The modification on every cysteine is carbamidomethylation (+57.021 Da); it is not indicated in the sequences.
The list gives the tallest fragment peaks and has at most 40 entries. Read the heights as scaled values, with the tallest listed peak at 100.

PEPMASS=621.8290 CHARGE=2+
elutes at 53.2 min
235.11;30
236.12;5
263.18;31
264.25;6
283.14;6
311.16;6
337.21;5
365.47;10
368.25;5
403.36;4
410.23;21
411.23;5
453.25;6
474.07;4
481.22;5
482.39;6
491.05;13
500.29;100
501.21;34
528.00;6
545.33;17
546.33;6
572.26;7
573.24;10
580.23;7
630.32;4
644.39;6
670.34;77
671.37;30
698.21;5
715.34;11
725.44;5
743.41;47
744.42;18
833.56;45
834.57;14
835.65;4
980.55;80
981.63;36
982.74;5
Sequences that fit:
  VYFYGIPQGAK - very strong
Mods: none
Formula: C61H87N13O15
Precursor error: -0.8 ppm
Precursor neutral mass: 1241.643 Da
Stretches of unproven order: Q8-K11
Fragment annotation:
a2: 235.11
b2: 263.18
y4: 403.36
b3: 410.23
b3 13C: 411.23
y9++: 491.05
y5: 500.29
y5 13C: 501.21
a4: 545.33
y10++: 572.26
b4: 573.24
b5: 630.32
y7: 670.34
y7 13C: 671.37
a6: 715.34
b6-H2O: 725.44
b6: 743.41
b6 13C: 744.42
y8: 833.56
y8 13C: 834.57
y9: 980.55
y9 13C: 981.63

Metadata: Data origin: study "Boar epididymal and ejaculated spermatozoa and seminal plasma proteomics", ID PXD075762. The material is from Sus scrofa domesticus. Sample details: strain: Pietrain; material: ejaculated spermatozoa; health: mature fertile; fraction: gel band 17; extract: SDS extraction, SDS-PAGE in-gel tryptic digest. Digestion of the proteins employed trypsin. The fragmentation method was CID, and the measurements were made on LTQ Orbitrap Velos. Fragments were measured at unit resolution, so match them within 0.5 m/z.